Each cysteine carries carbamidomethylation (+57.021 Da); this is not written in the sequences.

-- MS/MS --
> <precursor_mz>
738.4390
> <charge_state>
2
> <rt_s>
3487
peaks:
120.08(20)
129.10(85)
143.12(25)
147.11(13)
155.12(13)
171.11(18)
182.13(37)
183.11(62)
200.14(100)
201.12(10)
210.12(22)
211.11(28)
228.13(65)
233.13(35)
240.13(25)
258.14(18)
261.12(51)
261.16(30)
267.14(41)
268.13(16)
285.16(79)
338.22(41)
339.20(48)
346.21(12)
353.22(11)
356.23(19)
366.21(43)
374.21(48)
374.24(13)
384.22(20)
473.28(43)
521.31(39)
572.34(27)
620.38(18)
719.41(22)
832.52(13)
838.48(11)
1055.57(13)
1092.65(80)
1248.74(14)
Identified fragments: [(147.11, "y1 +K"), (261.16, "y2 +N"), (374.24, "y3 +L"), (521.31, "y4 +F"), (620.38, "y5 +V"), (832.52, "y7 +IV"), (1092.65, "y9 +PY"), (1248.74, "y11 +GV"), (228.13, "b2 +QV"), (285.16, "b3 +G"), (384.22, "b4 +V"), (129.10, "y1-H2O"), (356.23, "y3-H2O"), (210.12, "b2-H2O"), (211.11, "b2-NH3"), (267.14, "b3-H2O"), (268.13, "b3-NH3"), (366.21, "b4-H2O"), (838.48, "b8-H2O"), (200.14, "a2"), (233.13, "internal PY-CO"), (261.12, "internal PY"), (346.21, "internal VVF"), (353.22, "internal VGVP"), (374.21, "internal PYI"), (473.28, "internal VPYI"), (572.34, "internal PYIVV"), (719.41, "internal PYIVVF"), (120.08, "F immonium")]
Candidates:
1. QVGVPYIVVFLNK (confident)
Mods: none; Calculated mass: 1474.8548 Da; Mass error: +5.9 ppm; Share of listed intensity explained: 77%; Bond coverage: 9 of 12; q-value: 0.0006

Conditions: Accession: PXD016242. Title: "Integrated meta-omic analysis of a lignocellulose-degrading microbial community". For digestion, trypsin was used. Instrument: Q Exactive; fragmentation: HCD.